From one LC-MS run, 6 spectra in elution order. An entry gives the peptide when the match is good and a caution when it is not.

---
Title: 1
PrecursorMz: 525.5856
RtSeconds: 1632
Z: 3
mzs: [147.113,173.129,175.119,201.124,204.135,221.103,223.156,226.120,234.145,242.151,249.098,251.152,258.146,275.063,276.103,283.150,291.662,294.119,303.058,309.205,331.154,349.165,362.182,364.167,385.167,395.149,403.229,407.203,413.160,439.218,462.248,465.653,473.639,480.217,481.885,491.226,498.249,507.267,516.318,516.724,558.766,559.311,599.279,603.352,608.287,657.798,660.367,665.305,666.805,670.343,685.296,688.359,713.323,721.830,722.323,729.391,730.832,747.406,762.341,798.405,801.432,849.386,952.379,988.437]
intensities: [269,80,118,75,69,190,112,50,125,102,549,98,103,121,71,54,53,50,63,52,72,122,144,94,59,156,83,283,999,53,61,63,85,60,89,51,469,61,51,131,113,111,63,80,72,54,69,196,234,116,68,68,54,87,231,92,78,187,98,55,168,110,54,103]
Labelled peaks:
147.11 y_1
204.14 y_2
364.17 y_3
608.29 y_5
665.31 y_6
988.44 y_9
558.77 y_10++
666.81 y_12++
730.83 y_13++
242.15 b_2
657.80 y_12-H2O++
721.83 y_13-H2O++
722.32 y_13-NH3++
Proposed sequence: IQTDKGEHGPFC[+57.0215]GK selected as M+1 (0.99)

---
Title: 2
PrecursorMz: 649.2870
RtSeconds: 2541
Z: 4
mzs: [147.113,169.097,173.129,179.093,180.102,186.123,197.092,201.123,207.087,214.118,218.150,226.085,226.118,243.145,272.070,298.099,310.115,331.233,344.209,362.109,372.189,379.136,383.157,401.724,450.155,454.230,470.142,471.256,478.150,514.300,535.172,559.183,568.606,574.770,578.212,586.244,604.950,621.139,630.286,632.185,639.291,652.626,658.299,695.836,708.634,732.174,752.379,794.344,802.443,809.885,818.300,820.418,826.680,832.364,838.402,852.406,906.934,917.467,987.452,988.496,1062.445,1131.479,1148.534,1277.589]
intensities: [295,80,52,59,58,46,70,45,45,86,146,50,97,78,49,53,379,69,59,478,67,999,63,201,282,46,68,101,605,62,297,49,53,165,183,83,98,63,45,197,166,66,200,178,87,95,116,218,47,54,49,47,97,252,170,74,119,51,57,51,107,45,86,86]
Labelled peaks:
147.11 y_1
218.15 y_2
331.23 y_3
344.21 y_6++
802.44 y_7
401.72 y_7++
917.47 y_8
988.50 y_9
1148.53 y_10
574.77 y_10++
1277.59 y_11
639.29 y_11++
695.84 y_12++
752.38 y_13++
809.89 y_14++
838.40 y_15++
906.93 y_16++
604.95 y_16+++
658.30 y_17+++
1062.45 y_18++
708.63 y_18+++
794.34 y_20+++
832.36 y_21+++
214.12 b_2
471.26 b_4
201.12 y_2-NH3
630.29 y_11-H2O++
197.09 b_2-NH3
454.23 b_4-NH3
186.12 a_2
243.15 int NK
298.10 int C[+57.0215]H
310.12 int HGD
372.19 int NKE
470.14 int C[+57.0215]HGD
Proposed sequence: VNKEC[+47.9847]C[+57.0215]HGDLLEC[+57.0215]ADDRAELAK (0.90)

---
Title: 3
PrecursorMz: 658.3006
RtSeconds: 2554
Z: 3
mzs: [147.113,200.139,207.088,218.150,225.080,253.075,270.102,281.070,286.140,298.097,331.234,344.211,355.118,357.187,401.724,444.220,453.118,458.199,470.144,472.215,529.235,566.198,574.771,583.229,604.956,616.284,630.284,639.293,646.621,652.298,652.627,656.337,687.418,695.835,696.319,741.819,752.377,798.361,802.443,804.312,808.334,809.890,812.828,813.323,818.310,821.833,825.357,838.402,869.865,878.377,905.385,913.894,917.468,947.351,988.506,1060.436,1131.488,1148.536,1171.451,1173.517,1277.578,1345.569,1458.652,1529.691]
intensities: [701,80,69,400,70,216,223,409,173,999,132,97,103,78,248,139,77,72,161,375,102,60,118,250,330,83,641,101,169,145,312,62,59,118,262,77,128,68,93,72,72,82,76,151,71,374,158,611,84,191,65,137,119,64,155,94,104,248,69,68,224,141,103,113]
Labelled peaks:
147.11 y_1
218.15 y_2
331.23 y_3
687.42 y_6
344.21 y_6++
802.44 y_7
401.72 y_7++
917.47 y_8
988.51 y_9
1148.54 y_10
574.77 y_10++
1277.58 y_11
639.29 y_11++
695.84 y_12++
752.38 y_13++
809.89 y_14++
838.40 y_15++
604.96 y_16+++
298.10 b_2
355.12 b_3
470.14 b_4
583.23 b_5
696.32 b_6
825.36 b_7
1171.45 b_10
821.83 b_14++
878.38 b_15++
913.89 b_16++
200.14 y_2-H2O
630.28 y_11-H2O++
812.83 b_14-H2O++
813.32 b_14-NH3++
869.87 b_15-NH3++
905.39 b_16-NH3++
270.10 a_2
652.30 p-H2O+++
652.63 p-NH3+++
286.14 int GDL
357.19 int RAE
458.20 int ADDR
472.22 int DRAE
Proposed sequence: C[+57.0215]HGDLLEC[+57.0215]ADDRAELAK (0.99)

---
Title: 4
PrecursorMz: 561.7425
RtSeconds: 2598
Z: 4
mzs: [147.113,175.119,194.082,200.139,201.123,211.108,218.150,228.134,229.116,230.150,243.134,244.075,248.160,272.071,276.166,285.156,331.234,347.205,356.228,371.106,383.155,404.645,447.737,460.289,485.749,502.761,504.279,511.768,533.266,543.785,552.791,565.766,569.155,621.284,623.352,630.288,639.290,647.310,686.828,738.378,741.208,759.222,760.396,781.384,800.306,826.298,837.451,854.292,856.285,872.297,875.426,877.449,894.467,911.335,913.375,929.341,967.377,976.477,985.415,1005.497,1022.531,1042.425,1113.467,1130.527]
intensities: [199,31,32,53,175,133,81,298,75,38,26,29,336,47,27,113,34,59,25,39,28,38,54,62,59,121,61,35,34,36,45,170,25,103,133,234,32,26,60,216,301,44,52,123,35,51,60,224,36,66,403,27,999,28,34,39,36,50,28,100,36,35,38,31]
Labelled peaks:
147.11 y_1
218.15 y_2
331.23 y_3
485.75 y_9++
1130.53 y_10
565.77 y_10++
630.29 y_11++
686.83 y_12++
759.22 b_6
872.30 b_7
200.14 y_2-H2O
201.12 y_2-NH3
621.28 y_11-H2O++
272.07 b_2-H2O
569.16 b_4-H2O
741.21 b_6-H2O
371.11 b_6-H2O++
854.29 b_7-H2O
967.38 b_8-H2O
Proposed sequence: EC[+57.0215]C[+57.0215]HGDLLEC[+57.0215]AD[-18.0106]DRAELAK (0.15); or EC[+57.0215]C[+57.0215]HGDLLEC[+57.0215]ADD[-18.0106]RAELAK (0.15); or EC[+57.0215]C[+57.0215]HGDLLEC[+57.0215]ADDRAE[-18.0106]LAK (0.10)

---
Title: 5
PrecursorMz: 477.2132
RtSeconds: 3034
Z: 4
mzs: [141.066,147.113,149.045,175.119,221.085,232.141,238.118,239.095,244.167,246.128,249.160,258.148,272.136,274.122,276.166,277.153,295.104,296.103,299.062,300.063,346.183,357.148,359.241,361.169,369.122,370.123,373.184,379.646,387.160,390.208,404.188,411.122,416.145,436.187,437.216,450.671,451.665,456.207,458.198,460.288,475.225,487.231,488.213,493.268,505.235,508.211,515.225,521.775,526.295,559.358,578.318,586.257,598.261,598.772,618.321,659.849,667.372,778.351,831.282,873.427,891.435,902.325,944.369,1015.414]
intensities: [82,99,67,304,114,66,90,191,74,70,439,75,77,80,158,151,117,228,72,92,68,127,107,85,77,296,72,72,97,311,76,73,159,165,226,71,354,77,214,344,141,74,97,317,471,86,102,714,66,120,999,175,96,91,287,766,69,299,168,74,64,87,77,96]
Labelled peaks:
175.12 y_1
276.17 y_2
390.21 y_3
505.24 y_4
618.32 y_5
778.35 y_6
891.44 y_7
458.20 b_4
586.26 b_5
902.33 b_7
451.67 b_7++
1015.41 b_8
508.21 b_8++
373.18 y_3-NH3
487.23 y_4-H2O
488.21 y_4-NH3
873.43 y_7-H2O
437.22 y_7-H2O++
387.16 int DRD
Proposed sequence: ADRDQYELLC[+57.0215]LDNTR, carrying an aluminium ion in place of three protons (+23.958 Da) at an undetermined site (0.90)

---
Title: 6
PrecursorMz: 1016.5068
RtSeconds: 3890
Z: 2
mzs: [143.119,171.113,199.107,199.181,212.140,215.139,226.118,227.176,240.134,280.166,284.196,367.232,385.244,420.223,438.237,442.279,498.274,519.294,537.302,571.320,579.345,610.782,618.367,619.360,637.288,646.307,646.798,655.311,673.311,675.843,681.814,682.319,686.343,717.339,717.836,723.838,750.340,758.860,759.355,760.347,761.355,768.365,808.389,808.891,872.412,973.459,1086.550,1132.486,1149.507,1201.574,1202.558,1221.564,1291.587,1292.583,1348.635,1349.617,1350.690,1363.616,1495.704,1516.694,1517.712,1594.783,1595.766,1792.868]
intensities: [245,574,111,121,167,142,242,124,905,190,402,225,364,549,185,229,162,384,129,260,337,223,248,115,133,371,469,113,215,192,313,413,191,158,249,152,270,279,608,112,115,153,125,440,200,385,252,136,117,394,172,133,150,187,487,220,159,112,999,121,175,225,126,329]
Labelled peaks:
442.28 y_4
571.32 y_5
686.34 y_6
872.41 y_8
973.46 y_9
1086.55 y_10
1201.57 y_11
1348.64 y_12
1495.70 y_13
1594.78 y_14
1792.87 y_16
240.13 b_2
438.24 b_4
537.30 b_5
420.22 b_4-H2O
519.29 b_5-H2O
212.14 a_2
Proposed sequence: [+26.0157]-VNPTVFFDITADDEPLGR (0.90)

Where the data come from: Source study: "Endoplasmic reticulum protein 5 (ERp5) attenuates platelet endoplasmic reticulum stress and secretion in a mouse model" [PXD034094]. Sample organism: Mus musculus. Experimental condition: genotype: wild type; material: platelet releasate; treatment: thrombin 0.5 U/ml; time: 5 min; sex: male. The proteins underwent trypsin digestion. Instrument and fragmentation method: Q Exactive HF, HCD.